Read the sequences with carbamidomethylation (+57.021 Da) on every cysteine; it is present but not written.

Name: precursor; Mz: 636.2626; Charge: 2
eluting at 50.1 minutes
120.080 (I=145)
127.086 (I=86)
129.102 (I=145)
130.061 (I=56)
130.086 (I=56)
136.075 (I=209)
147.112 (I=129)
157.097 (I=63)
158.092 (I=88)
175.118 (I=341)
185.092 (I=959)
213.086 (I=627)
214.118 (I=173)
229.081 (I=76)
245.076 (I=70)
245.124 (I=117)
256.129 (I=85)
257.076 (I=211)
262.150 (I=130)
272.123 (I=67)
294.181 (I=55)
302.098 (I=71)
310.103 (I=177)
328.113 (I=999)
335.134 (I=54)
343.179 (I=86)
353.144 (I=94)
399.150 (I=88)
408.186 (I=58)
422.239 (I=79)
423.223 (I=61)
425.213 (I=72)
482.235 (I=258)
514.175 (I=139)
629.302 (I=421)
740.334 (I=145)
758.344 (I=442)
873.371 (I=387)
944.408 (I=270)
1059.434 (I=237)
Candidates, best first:
#1 [Delta:H(2)C(2)]-ADDADEFGYSR (strong, 90%)
PTMs: an acetaldehyde adduct on the N-terminus
Calculated monoisotopic mass: 1270.5102 Da
Precursor mass error: +0.3 ppm
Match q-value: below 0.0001
Species: Homo sapiens
Residues the ladder does not order: A1-D2
Matched peaks:
120.080 (I=145) "imm F"
127.086 (I=86) "?"
129.102 (I=145) "?"
130.061 (I=56) "?"
130.086 (I=56) "?"
136.075 (I=209) "imm Y"
147.112 (I=129) "?"
157.097 (I=63) "?"
158.092 (I=88) "y1-NH3"
175.118 (I=341) "y1"
185.092 (I=959) "a2"
213.086 (I=627) "b2"
214.118 (I=173) "?"
229.081 (I=76) "?"
245.076 (I=70) "int. DE"
245.124 (I=117) "y2-NH3"
256.129 (I=85) "?"
257.076 (I=211) "?"
262.150 (I=130) "y2"
272.123 (I=67) "?"
294.181 (I=55) "?"
302.098 (I=71) "int. DDA"
310.103 (I=177) "b3-H2O"
328.113 (I=999) "b3"
335.134 (I=54) "?"
343.179 (I=86) "?"
353.144 (I=94) "?"
399.150 (I=88) "b4"
408.186 (I=58) "y3-NH3"
422.239 (I=79) "?"
423.223 (I=61) "?"
425.213 (I=72) "y3"
482.235 (I=258) "y4"
514.175 (I=139) "b5"
629.302 (I=421) "y5"
740.334 (I=145) "y6-H2O"
758.344 (I=442) "y6"
873.371 (I=387) "y7"
944.408 (I=270) "y8"
1059.434 (I=237) "y9"

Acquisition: Sampled organism(s): Homo sapiens. Recorded for this sample: strain: OCI-AML5; material: cells. Enzyme used for proteolysis: trypsin. Acquisition details: instrument Q Exactive HF, fragmentation HCD.